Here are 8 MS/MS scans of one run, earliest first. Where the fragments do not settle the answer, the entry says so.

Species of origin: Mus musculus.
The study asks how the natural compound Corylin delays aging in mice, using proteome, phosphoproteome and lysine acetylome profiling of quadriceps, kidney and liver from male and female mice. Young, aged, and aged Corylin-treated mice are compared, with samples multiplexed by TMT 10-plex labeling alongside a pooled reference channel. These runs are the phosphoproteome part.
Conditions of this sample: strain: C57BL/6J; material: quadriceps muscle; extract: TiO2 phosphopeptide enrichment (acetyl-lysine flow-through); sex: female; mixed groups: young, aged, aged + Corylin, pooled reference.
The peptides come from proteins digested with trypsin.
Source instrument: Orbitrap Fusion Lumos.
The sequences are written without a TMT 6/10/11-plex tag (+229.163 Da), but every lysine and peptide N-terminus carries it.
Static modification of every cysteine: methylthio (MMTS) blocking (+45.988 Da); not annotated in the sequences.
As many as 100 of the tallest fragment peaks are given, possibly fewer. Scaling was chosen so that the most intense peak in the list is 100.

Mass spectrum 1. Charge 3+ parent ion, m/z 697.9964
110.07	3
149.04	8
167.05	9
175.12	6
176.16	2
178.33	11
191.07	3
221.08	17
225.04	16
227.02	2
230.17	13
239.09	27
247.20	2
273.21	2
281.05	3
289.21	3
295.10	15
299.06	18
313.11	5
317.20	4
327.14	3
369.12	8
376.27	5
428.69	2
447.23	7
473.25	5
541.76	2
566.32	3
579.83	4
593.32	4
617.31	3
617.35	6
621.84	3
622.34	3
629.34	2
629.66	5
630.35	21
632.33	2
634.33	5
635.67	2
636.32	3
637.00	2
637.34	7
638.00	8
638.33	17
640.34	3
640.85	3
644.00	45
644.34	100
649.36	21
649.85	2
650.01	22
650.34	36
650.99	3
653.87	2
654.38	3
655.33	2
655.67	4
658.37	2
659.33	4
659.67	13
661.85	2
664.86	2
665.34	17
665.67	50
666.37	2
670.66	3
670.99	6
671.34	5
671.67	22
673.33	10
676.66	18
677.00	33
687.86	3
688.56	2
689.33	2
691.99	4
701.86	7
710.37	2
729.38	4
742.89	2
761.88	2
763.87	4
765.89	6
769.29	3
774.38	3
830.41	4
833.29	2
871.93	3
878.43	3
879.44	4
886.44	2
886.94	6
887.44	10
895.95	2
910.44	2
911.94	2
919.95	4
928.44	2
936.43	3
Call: SS(+79.97)SM(+15.99)DQKTPEANSR, 45% or SSS(+79.97)M(+15.99)DQKTPEANSR, 40%
Same sequence; the site is what is uncertain.
Species: Mus musculus
Ions assigned (best match): y1 at 175.12 | cleaved tag at 230.17 | a1 at 289.21 | b1 at 317.20 | y4 at 447.23 | b3-H3PO4 at 473.25 | y8++ at 566.32 | y9-NH3++ at 621.84 | y9-NH3++ isotope at 622.34 | y9++ at 630.35 | prec-H3PO4+++ at 665.34 | y6 at 673.33 | prec-CH4SO+++ at 676.66 | prec-CH4SO+++ isotope at 677.00 | y10++ at 687.86 | prec-H2O+++ at 691.99 | b5-CH4SO at 769.29 | b5 at 833.29

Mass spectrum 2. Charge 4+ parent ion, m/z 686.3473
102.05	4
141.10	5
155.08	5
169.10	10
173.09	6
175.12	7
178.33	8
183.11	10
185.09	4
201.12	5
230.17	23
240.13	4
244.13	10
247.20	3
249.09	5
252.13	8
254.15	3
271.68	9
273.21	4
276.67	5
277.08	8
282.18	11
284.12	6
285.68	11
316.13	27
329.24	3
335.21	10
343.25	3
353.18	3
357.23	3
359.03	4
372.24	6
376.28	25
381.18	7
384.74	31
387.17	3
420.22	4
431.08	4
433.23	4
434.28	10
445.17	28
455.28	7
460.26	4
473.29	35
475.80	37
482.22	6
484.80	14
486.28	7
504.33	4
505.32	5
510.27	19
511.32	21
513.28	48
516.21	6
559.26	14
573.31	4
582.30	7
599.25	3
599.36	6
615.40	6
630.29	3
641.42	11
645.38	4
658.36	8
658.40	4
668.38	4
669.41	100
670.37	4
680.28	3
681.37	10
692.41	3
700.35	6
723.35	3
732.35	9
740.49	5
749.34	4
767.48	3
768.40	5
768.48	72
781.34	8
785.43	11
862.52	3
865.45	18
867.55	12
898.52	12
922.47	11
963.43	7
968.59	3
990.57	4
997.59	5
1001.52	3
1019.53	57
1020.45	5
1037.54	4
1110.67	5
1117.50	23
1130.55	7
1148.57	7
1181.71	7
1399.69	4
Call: AATPVVVTAAAPAM(+15.99)EPGPSVS(+79.97)PGPSR, 99%
Monoisotopic mass: 2741.3662 Da; Mass error: -2.2 ppm; Species: Mus musculus
Ions assigned: immonium E at 102.05 | AP-CO internal at 141.10 | PG internal at 155.08 | AP internal at 169.10 | AT internal at 173.09 | y1 at 175.12 | VT-H2O internal at 183.11 | PS internal at 185.09 | VT internal at 201.12 | cleaved tag at 230.17 | AAP internal at 240.13 | TAA internal at 244.13 | M(+15.99)E-CO internal at 249.09 | PGP internal at 252.13 | a1 at 273.21 | M(+15.99)E internal at 277.08 | EPG internal at 284.12 | PAM(+15.99) internal at 316.13 | b2 at 372.24 | EPGP internal at 381.18 | APAM(+15.99) internal at 387.17 | y9-H3PO4++ at 433.23 | PAM(+15.99)E internal at 445.17 | b3-H2O at 455.28 | b3 at 473.29 | y9++ at 482.22 | y11-H3PO4++ at 510.27 | y5 at 513.28 | y11++ at 559.26 | y6-H3PO4 at 582.30 | PAM(+15.99)EPG internal at 599.25 | a5 at 641.42 | b5 at 669.41 | y6 at 680.28 | y7-H3PO4 at 681.37 | y15-H3PO4++ at 732.35 | a6 at 740.49 | y15-CH4SO++ at 749.34 | y8-H3PO4 at 768.40 | b6 at 768.48 | y15++ at 781.34 | y9-H3PO4 at 865.45 | b7 at 867.55 | y10-H3PO4 at 922.47 | y9 at 963.43 | b8 at 968.59 | y11-H3PO4 at 1019.53 | y10 at 1020.45 | b10 at 1110.67 | y11 at 1117.50 | y12-H3PO4 at 1148.57 | b11 at 1181.71

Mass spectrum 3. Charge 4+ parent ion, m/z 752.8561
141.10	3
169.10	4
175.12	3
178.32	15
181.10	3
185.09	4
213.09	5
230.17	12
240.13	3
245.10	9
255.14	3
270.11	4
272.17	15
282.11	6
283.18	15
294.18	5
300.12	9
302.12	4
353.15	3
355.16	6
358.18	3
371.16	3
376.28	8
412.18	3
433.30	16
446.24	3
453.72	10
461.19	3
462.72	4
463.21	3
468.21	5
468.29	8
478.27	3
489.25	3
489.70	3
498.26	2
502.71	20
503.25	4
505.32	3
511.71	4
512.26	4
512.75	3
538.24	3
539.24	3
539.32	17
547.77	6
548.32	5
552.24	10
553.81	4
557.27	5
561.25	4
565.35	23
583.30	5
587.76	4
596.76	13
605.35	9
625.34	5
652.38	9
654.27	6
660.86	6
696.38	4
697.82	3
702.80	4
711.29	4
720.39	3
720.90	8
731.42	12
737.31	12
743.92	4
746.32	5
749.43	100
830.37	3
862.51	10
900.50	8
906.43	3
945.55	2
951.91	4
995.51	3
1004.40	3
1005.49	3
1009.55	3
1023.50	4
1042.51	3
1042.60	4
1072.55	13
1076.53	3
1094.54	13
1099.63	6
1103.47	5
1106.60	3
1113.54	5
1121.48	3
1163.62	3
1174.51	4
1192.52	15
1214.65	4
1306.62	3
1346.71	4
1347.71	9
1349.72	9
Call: SEHS(+79.97)NGTVAPDSPAADGPM(+15.99)LPSPPVPR, 98%
Monoisotopic mass: 3007.3950 Da; Mass error: +0.1 ppm; Species: Mus musculus
Ions assigned: AP-CO internal at 141.10 | AP internal at 169.10 | y1 at 175.12 | SP internal at 185.09 | PD internal at 213.09 | cleaved tag at 230.17 | PAA internal at 240.13 | PM(+15.99) internal at 245.10 | y2-NH3 at 255.14 | DGP internal at 270.11 | y2 at 272.17 | PDS-H2O internal at 282.11 | y5++ at 283.18 | PPV internal at 294.18 | PDS internal at 300.12 | GPM(+15.99) internal at 302.12 | PAAD internal at 355.16 | PM(+15.99)L internal at 358.18 | APDS internal at 371.16 | PAADG internal at 412.18 | b2 at 446.24 | b6++ at 461.19 | b7-H3PO4++ at 462.72 | PDSPA internal at 468.21 | y4 at 468.29 | PSPPV internal at 478.27 | b7-H2O++ at 502.71 | b7++ at 511.71 | b8-H3PO4++ at 512.26 | PDSPAA internal at 539.24 | b9-H3PO4++ at 547.77 | y5-NH3 at 548.32 | b8-H2O++ at 552.24 | y10++ at 553.81 | b8++ at 561.25 | y5 at 565.35 | b3 at 583.30 | b9-H2O++ at 587.76 | b9++ at 596.76 | y6 at 652.38 | b11++ at 702.80 | y7-H2O at 731.42 | b12-H2O++ at 737.31 | b12++ at 746.32 | y7 at 749.43 | b14++ at 830.37 | y8 at 862.51 | y9-CH4SO at 945.55 | b17++ at 951.91 | b7-H2O at 1004.40 | y9 at 1009.55 | b8-H3PO4 at 1023.50 | y10-CH4SO at 1042.60 | b9-H3PO4 at 1094.54 | y11-CH4SO at 1099.63 | b8-H2O at 1103.47 | y10 at 1106.60 | b8 at 1121.48 | y11 at 1163.62 | b9-H2O at 1174.51 | b9 at 1192.52 | y12-CH4SO at 1214.65 | b11-H3PO4 at 1306.62

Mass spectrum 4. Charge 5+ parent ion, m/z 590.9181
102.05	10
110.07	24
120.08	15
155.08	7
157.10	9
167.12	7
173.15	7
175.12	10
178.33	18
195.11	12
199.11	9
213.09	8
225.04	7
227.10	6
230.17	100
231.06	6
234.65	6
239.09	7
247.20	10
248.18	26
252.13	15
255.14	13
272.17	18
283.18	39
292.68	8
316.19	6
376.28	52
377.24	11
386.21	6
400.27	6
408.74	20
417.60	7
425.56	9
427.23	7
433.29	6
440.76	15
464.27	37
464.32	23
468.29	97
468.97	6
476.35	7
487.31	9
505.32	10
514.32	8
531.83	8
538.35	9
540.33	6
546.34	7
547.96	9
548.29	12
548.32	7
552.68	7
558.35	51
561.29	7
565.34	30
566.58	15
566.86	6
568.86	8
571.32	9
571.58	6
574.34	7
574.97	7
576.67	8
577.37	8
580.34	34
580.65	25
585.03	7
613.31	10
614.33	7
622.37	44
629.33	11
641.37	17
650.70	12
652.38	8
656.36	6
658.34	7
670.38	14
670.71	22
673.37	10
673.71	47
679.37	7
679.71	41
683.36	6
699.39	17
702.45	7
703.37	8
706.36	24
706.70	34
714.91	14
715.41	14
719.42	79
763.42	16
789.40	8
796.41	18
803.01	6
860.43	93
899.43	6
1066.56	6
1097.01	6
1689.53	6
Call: FSPPSDPKTARDPIS(+79.97)PPGPPVPR, 50% or FSPPSDPKT(+79.97)ARDPISPPGPPVPR, 45%
Same sequence; the site is what is uncertain.
Species: Mus musculus
Ions assigned (best match): immonium F at 120.08 | y1 at 175.12 | cleaved tag at 230.17 | y4++ at 234.65 | PPG internal at 252.13 | y2-NH3 at 255.14 | y2 at 272.17 | y5++ at 283.18 | b1 at 377.24 | y8++ at 408.74 | b2 at 464.27 | y4 at 468.29 | b11+++ at 548.32 | y5 at 565.34 | prec-H3PO4^5 at 571.32 | y6 at 622.37 | b9-H2O++ at 699.39 | y7 at 719.42 | b6 at 860.43

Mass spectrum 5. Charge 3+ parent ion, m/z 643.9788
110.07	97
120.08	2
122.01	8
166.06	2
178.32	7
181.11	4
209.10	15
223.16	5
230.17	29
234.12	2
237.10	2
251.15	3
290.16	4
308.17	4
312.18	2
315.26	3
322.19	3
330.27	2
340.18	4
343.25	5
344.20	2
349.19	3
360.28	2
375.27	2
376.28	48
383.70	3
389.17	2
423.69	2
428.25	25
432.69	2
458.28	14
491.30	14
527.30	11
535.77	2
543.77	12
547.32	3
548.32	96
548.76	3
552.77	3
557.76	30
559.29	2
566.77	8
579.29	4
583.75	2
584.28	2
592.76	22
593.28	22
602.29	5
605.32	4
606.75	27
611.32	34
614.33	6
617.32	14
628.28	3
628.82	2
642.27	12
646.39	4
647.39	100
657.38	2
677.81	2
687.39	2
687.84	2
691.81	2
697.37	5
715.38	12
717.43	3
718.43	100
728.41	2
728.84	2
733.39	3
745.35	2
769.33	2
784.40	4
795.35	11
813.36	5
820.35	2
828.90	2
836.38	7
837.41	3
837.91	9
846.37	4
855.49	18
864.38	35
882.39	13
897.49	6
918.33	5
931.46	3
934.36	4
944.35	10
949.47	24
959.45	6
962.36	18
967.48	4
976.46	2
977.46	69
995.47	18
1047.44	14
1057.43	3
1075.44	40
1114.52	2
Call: LDS(+79.97)STCLHAVGDK, 90% or LDSS(+79.97)TCLHAVGDK, 10%
Same sequence; the site is what is uncertain.
Monoisotopic mass: 1928.9143 Da; Mass error: +0.1 ppm; Species: Mus musculus
Ions assigned (best match): immonium H at 110.07 | HA-CO internal at 181.11 | HA internal at 209.10 | LH-CO internal at 223.16 | cleaved tag at 230.17 | LH internal at 251.15 | HAV internal at 308.17 | a1 at 315.26 | LHA internal at 322.19 | b1 at 343.25 | y1 at 376.28 | y6++ at 428.25 | b2 at 458.28 | y2 at 491.30 | b3-H3PO4 at 527.30 | y3 at 548.32 | b8-H3PO4++ at 557.76 | y8++ at 559.29 | b9-H3PO4++ at 593.28 | b8++ at 606.75 | prec-H3PO4+++ at 611.32 | b4-H3PO4 at 614.33 | b9++ at 642.27 | y4 at 647.39 | y11-H3PO4++ at 687.84 | b10++ at 691.81 | b5-H3PO4 at 715.38 | y5 at 718.43 | b12-H3PO4++ at 728.84 | y12-H3PO4++ at 745.35 | b5-H2O at 795.35 | b5 at 813.36 | y6 at 855.49 | b6-H3PO4 at 864.38 | a6 at 934.36 | b6-H2O at 944.35 | b6 at 962.36 | b7-H3PO4 at 977.46 | a7 at 1047.44 | b7-H2O at 1057.43 | b7 at 1075.44 | b8-H3PO4 at 1114.52

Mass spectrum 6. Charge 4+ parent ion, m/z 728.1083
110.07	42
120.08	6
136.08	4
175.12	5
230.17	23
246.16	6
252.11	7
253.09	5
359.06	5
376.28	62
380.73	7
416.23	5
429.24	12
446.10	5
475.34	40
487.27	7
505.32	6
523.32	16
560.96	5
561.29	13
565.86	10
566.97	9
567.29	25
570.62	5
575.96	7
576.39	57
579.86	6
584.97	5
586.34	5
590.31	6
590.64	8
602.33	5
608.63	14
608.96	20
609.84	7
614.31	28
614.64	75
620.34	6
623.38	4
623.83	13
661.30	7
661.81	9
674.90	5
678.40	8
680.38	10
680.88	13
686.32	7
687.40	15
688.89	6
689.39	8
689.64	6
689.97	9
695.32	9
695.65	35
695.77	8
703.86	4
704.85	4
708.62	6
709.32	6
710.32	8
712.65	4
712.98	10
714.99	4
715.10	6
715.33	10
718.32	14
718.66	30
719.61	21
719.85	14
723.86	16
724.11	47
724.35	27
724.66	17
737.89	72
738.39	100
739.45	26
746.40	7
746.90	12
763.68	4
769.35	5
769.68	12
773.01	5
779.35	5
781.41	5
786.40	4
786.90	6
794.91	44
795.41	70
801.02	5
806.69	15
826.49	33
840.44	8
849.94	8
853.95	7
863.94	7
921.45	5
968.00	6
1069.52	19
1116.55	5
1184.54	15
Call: GEAVRDFEIIDNHDY(+79.97)SYTVK, 99%
Monoisotopic mass: 2908.4050 Da; Mass error: -0.3 ppm; Species: Mus musculus
Ions assigned: immonium H at 110.07 | immonium F at 120.08 | immonium Y at 136.08 | cleaved tag at 230.17 | y1 at 376.28 | b2 at 416.23 | b6++ at 429.24 | DY(+79.97)S internal at 446.10 | y2 at 475.34 | b3 at 487.27 | b8++ at 567.29 | b13+++ at 575.96 | y3 at 576.39 | b4 at 586.34 | b14+++ at 614.31 | b9++ at 623.83 | y8++ at 661.30 | y8++ isotope at 661.81 | b10++ at 680.38 | b10++ isotope at 680.88 | b15+++ at 695.32 | y9-H2O++ at 709.32 | y9++ at 718.32 | prec-NH3++++ at 723.86 | prec-NH3++++ isotope at 724.11 | prec-NH3++++ 2nd isotope at 724.35 | b11++ at 737.89 | b11++ isotope at 738.39 | y4 at 739.45 | b12-NH3++ at 786.40 | b12-NH3++ isotope at 786.90 | b12++ at 794.91 | b12++ isotope at 795.41 | y5 at 826.49 | b6-NH3 at 840.44 | y6 at 1069.52 | b8-NH3 at 1116.55 | y7 at 1184.54

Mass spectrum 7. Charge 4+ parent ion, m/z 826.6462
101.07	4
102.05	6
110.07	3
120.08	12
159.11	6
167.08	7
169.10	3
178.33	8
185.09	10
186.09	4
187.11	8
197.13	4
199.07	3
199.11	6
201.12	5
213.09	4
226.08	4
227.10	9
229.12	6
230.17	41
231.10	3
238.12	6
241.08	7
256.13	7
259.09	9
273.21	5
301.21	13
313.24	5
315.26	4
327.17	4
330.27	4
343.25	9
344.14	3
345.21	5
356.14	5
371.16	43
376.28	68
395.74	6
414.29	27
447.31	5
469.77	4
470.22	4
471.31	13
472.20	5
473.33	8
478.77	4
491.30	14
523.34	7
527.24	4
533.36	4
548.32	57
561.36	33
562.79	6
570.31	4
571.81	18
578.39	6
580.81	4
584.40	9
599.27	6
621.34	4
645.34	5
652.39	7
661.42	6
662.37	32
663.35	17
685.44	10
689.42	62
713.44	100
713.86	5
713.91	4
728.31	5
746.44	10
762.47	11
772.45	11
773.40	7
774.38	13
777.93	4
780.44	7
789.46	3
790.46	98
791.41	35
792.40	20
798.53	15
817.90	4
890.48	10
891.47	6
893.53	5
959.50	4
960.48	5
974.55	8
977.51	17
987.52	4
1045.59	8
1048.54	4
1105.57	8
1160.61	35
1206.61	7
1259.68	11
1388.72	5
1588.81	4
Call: ALFQTPSADVEEANVS(+79.97)ETGASVENGDK, 95%
Monoisotopic mass: 3302.5597 Da; Mass error: -1.2 ppm; Species: Mus musculus
Ions assigned: immonium Q at 101.07 | immonium E at 102.05 | immonium F at 120.08 | SV-CO internal at 159.11 | PS-H2O internal at 167.08 | SV-H2O internal at 169.10 | PS internal at 185.09 | AN internal at 186.09 | SV internal at 187.11 | TP internal at 199.11 | VE-CO internal at 201.12 | ET-H2O internal at 213.09 | VE internal at 229.12 | cleaved tag at 230.17 | ET internal at 231.10 | PSA-H2O internal at 238.12 | EE-H2O internal at 241.08 | PSA internal at 256.13 | EE internal at 259.09 | a1 at 273.21 | b1 at 301.21 | QTP internal at 327.17 | DVE internal at 344.14 | PSAD internal at 371.16 | y1 at 376.28 | b2 at 414.29 | PSADV internal at 470.22 | y2 at 491.30 | a3 at 533.36 | y3 at 548.32 | b3 at 561.36 | PSADVE internal at 599.27 | y4-NH3 at 645.34 | a4 at 661.42 | y4 at 662.37 | b4 at 689.42 | a5 at 762.47 | b5-H2O at 772.45 | y5-H2O at 773.40 | y5-NH3 at 774.38 | b5 at 790.46 | y5 at 791.41 | y6 at 890.48 | y7-H2O at 959.50 | y7-NH3 at 960.48 | b7 at 974.55 | y7 at 977.51 | b8 at 1045.59 | y8 at 1048.54 | y9 at 1105.57 | b9 at 1160.61 | y10 at 1206.61 | b10 at 1259.68 | b11 at 1388.72 | b13 at 1588.81

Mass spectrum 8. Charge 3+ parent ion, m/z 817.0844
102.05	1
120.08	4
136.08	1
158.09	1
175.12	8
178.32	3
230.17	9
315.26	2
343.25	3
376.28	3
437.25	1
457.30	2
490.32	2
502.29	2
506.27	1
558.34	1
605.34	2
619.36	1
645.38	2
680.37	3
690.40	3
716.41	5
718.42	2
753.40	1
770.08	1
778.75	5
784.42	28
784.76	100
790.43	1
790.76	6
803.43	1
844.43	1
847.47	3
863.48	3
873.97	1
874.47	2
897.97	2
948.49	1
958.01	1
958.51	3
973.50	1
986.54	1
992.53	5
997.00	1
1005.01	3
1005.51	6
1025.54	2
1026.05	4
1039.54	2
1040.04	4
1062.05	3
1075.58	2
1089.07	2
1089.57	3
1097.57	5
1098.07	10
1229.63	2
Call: INTSAFELNEREIVS(+79.97)YVR, 99%
Monoisotopic mass: 2448.2253 Da; Mass error: +2.5 ppm; Species: Mus musculus
Ions assigned: immonium E at 102.05 | immonium F at 120.08 | immonium Y at 136.08 | y1-NH3 at 158.09 | y1 at 175.12 | cleaved tag at 230.17 | a1 at 315.26 | b1 at 343.25 | y3 at 437.25 | b2 at 457.30 | y8-H3PO4++ at 502.29 | y4-H3PO4 at 506.27 | b3 at 558.34 | y5-H3PO4 at 605.34 | b4 at 645.38 | y11-H3PO4++ at 680.37 | b5 at 716.41 | y6-H3PO4 at 718.42 | prec-H3PO4+++ at 784.42 | y7-H3PO4 at 847.47 | b6 at 863.48 | b13++ at 873.97 | b13++ isotope at 874.47 | b15-H3PO4++ at 958.01 | b15-H3PO4++ isotope at 958.51 | b7 at 992.53 | y17-H3PO4++ at 1005.01 | y17-H3PO4++ isotope at 1005.51 | b16-H3PO4++ at 1039.54 | b17-H3PO4++ at 1089.07 | b17-H3PO4++ isotope at 1089.57